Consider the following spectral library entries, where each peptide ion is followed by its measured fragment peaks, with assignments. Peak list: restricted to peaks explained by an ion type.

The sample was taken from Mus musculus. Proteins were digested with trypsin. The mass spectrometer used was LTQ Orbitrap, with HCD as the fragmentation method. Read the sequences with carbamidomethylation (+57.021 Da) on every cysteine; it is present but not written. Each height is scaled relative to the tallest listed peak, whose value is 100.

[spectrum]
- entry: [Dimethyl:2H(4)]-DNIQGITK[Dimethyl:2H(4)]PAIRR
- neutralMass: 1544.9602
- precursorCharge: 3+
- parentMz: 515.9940
120.096 14% = a1
157.108 10% = y1-H2O
175.119 100% = y1
186.087 7% = QG internal
200.139 43% = NI-CO internal
228.134 12% = NI internal
234.139 8% = a2
262.133 30% = b2
299.171 10% = IQG internal
437.302 11% = y7^2+
438.284 11% = PAIR internal
444.304 10% = y3
513.842 15% = y9-NH3^2+
522.354 38% = y9^2+
577.374 13% = y10-H2O^2+
577.871 52% = y10-NH3^2+
586.383 31% = y10^2+
586.884 36% = y10^2+ iso1
595.370 25% = y5-NH3
612.395 37% = y5
634.412 8% = y11-NH3^2+
642.925 19% = y11^2+
643.426 24% = y11^2+ iso1
691.435 23% = y12-NH3^2+
691.935 27% = y12-NH3^2+ iso1
699.946 46% = y12^2+
700.448 72% = y12^2+ iso1
856.569 10% = y7-NH3
873.592 10% = y7
1026.676 8% = y9-NH3
1043.701 7% = y9
Probability correct: 90%

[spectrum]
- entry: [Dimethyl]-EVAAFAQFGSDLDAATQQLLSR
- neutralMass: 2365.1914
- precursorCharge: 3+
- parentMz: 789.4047
120.081 77% = Imm-F
130.086 70% = a1
175.119 31% = y1
201.124 17% = LS internal
205.097 14% = FG internal
229.118 21% = DL internal
242.077 12% = GSD-H2O internal
245.127 13% = y2-NH3
257.124 9% = QQ internal
257.150 13% = b2
260.088 11% = GSD internal
262.151 50% = y2
310.175 10% = b3-H2O
328.186 40% = b3
344.145 9% = DLD internal
358.173 10% = TQQ internal
371.230 10% = a4
375.235 38% = y3
399.224 100% = b4
407.156 24% = FGSD internal
488.321 27% = y4
518.302 19% = a5
546.293 69% = b5
616.379 28% = y5
617.328 40% = b6
727.407 16% = y6-NH3
744.437 34% = y6
745.392 42% = b7
845.485 88% = y7
892.453 12% = b8
898.515 11% = y8-H2O
899.501 12% = y8-NH3
916.524 81% = y8
987.558 88% = y9
1084.574 14% = y10-H2O
1102.584 95% = y10
1215.664 23% = y11
1330.699 11% = y12
1474.749 11% = y14
Probability correct: 90%

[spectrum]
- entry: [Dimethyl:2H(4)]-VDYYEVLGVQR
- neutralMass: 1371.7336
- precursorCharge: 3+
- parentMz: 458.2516
129.102 12% = GV-CO internal
136.076 16% = Imm-Y
157.097 7% = GV internal
158.092 13% = y1-NH3
171.112 6% = LG internal
175.119 96% = y1
228.135 6% = VQ internal
247.159 41% = b2
285.155 7% = GVQ internal
286.151 40% = y2-NH3
299.137 6% = YY-CO internal
303.178 28% = y2
327.135 6% = YY internal
402.246 25% = y3
410.223 68% = b3
442.240 15% = y4-NH3
555.323 6% = y5-NH3
572.352 100% = y5
671.420 10% = y6
674.335 10% = a5
702.329 86% = b5
801.402 8% = b6
Probability correct: 90%